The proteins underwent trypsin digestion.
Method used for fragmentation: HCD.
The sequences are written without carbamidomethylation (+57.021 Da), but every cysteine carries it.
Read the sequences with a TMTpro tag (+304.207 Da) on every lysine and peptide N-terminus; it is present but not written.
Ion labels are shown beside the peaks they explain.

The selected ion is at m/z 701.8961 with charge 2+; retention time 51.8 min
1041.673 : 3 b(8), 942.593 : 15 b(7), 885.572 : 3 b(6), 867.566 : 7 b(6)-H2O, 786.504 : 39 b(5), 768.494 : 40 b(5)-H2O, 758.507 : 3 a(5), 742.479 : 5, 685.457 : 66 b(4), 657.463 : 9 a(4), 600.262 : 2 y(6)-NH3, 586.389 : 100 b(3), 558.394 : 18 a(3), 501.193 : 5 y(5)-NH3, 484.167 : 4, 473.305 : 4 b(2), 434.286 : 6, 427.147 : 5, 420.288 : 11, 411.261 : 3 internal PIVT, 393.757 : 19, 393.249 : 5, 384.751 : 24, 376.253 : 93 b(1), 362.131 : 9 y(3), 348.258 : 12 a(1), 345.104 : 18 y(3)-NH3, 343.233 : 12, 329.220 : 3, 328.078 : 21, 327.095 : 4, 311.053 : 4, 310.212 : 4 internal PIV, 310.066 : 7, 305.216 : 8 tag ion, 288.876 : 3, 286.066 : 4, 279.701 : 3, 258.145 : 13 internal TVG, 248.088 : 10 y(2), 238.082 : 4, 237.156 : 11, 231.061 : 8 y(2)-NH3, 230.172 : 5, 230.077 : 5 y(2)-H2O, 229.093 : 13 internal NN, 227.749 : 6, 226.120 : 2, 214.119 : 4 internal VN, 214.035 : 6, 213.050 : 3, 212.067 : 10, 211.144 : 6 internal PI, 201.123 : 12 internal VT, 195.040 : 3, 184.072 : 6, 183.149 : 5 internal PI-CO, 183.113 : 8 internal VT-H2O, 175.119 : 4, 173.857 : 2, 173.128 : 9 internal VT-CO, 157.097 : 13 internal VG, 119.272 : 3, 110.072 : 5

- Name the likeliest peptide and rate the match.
  APIVTVGVNND
Estimated probability: 99%

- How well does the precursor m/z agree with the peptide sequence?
  The calculated m/z is 701.8967, so the error is -0.8 ppm.

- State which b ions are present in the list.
  b1, b2, b3, b4, b5, b6, b7 and b8.